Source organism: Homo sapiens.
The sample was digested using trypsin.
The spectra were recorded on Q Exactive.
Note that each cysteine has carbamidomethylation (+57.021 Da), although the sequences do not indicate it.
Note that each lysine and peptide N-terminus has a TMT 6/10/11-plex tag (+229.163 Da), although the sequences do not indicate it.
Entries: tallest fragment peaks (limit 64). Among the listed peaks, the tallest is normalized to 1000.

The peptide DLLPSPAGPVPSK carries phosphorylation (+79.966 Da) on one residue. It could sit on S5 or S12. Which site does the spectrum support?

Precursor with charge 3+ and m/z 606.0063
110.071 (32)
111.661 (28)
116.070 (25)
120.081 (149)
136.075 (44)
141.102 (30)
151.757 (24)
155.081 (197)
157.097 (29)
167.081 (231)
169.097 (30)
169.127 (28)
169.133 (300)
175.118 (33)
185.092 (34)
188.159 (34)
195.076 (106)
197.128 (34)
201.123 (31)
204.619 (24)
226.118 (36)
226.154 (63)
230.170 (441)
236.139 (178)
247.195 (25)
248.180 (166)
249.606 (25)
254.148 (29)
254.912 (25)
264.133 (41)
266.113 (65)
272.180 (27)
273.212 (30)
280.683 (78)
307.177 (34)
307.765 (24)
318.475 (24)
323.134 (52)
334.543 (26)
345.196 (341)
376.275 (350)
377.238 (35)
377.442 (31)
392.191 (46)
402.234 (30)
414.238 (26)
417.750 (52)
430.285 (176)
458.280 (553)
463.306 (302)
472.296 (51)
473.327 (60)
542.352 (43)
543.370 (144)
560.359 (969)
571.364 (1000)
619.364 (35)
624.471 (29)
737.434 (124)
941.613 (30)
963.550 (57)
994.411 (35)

The ion evidence from y3(2+) at 280.683, y2 at 463.306 and y3 at 560.359 matches a modified S5 and not a modification on S12. The modification resides on S5; written in full, DLLPS[Phospho]PAGPVPSK.

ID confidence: near certain
Peaks accounted for: 376.275 y1, 463.306 y2, 560.359 y3, 280.683 y3(2+), 345.196 b1, 458.280 b2, 571.364 b3, 542.352 y3-H2O, 737.434 b5-H3PO4, 430.285 a2, 543.370 a3, 141.102 internal PA-CO, 155.081 internal GP, 157.097 internal PS-CO, 167.081 internal PS-H2O, 169.097 internal PA, 169.133 internal PV-CO, 185.092 internal PS, 197.128 internal PV, 226.118 internal PAG, 254.148 internal GPV, 230.170 tag ion